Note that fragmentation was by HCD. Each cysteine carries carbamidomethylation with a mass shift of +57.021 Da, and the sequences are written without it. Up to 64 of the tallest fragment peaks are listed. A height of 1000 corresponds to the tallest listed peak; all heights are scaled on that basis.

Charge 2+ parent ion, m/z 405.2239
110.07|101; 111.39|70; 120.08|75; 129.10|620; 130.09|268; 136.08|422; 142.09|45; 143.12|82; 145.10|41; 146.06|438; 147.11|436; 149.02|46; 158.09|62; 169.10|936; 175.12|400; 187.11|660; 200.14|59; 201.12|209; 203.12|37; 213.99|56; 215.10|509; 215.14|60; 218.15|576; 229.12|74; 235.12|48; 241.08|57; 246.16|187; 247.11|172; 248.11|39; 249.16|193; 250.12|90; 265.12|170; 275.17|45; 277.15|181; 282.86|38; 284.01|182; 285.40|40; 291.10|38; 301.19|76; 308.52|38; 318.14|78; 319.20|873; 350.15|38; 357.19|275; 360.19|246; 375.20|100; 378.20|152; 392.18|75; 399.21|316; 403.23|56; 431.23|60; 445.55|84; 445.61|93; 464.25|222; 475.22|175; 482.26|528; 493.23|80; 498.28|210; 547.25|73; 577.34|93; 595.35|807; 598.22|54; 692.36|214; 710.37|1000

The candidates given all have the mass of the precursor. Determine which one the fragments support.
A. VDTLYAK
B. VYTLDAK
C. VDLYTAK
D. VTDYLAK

VDLYTAK, candidate C.

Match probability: 99%
Peak assignments:
710.37 → y6
319.20 → y3
595.35 → y5
187.11 → a2
129.10 → y1-H2O
218.15 → y2
482.26 → y4
215.10 → b2
147.11 → y1
136.08 → imm. Y
130.09 → y1-NH3
360.19 → internal LYT-H2O
464.25 → y4-H2O
692.36 → y6-H2O
201.12 → y2-NH3
249.16 → internal LY-CO
277.15 → internal LY
247.11 → internal YT-H2O
265.12 → internal YT
378.20 → internal LYT
577.34 → y5-H2O
493.23 → internal DLYT
301.19 → y3-H2O
392.18 → internal DLY
229.12 → internal DL
200.14 → y2-H2O